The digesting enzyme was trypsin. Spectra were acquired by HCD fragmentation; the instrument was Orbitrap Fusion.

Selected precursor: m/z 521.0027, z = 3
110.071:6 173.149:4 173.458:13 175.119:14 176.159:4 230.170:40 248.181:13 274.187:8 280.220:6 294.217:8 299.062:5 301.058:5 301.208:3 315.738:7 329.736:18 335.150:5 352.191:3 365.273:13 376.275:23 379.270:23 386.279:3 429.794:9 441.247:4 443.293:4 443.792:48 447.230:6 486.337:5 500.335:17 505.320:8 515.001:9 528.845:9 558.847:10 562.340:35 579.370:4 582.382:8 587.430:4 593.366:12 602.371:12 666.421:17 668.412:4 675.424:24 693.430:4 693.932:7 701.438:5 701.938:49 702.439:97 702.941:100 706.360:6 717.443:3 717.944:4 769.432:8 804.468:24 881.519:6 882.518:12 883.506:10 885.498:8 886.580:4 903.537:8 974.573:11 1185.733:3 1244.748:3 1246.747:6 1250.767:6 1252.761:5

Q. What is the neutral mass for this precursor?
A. Multiplying (m/z − 1.00728) by 3 gives a neutral mass of 1559.986 Da.

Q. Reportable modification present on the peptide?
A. Reportable modification: yes; a TMT 6/10/11-plex tag on the N-terminus, a TMT 6/10/11-plex tag on K1 and a TMT 6/10/11-plex tag on K8.

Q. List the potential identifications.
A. (+229.16)-K(+229.16)AVELGEK(+229.16), probability 99%

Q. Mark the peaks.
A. 230.170 intact tag, 294.217 b1++, 329.736 b2++, 376.275 y1, 379.270 b3++, 443.792 b4++, 500.335 b5++, 505.320 y2, 515.001 precursor-H2O+++, 528.845 b6++, 562.340 y3, 587.430 b1, 593.366 b7++, 675.424 y4, 804.468 y5, 886.580 b4, 903.537 y6, 974.573 y7, 1185.733 b7

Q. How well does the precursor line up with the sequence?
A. Theory gives m/z 521.0025; the error is then +0.5 ppm.

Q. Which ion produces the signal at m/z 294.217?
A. m/z 294.217: b1++, the first residue (K), charge 2+.

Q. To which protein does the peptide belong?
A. Ubiquitin carboxyl-terminal hydrolase 7 (USP7, Q93009), residues 927 to 934.